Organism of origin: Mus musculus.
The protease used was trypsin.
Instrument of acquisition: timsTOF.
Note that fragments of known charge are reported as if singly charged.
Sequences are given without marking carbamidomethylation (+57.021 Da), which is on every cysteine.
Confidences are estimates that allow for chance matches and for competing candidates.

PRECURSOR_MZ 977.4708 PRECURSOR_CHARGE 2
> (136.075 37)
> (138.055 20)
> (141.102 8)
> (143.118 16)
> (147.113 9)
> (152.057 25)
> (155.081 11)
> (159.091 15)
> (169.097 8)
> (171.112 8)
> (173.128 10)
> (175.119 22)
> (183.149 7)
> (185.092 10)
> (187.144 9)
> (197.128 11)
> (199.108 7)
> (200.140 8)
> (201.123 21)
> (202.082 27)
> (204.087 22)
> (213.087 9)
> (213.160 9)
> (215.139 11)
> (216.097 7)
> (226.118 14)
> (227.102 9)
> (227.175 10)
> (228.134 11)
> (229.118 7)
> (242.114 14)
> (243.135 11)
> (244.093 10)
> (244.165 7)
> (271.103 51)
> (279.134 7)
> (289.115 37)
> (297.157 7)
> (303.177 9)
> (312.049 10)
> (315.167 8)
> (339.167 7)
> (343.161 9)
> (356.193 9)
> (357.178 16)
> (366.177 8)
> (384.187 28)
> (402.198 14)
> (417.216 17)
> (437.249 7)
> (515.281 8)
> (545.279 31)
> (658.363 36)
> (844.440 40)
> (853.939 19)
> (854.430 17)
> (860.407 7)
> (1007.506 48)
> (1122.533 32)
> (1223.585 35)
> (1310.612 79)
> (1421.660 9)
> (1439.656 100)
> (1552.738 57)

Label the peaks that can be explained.
175.12 y1 +R | 303.18 y2 +Q | 417.22 y3 +N | 545.28 y4 +Q | 658.36 y5 +L | 844.44 y6 +W | 1007.51 y7 +Y | 1122.53 y8 +D | 1223.59 y9 +T | 1310.61 y10 +S | 1439.66 y11 +E | 1552.74 y12 +L | 202.08 b2 +SN | 289.12 b3 +S | 402.20 b4 +L | 515.28 b5 +L | 271.10 b3-18 | 384.19 b4-18 | 173.13 int(SL-28) | 201.12 int(SL) | 215.14 int(LE-28) | 227.18 int(LL) | 243.14 int(LE) | 297.16 int(NSL-18) | 315.17 int(NSL) | 356.19 int(LQN) | 136.08 immonium Y | 159.09 immonium W

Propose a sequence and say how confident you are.
#1 SNSLLESTDYWLQNQR [confident]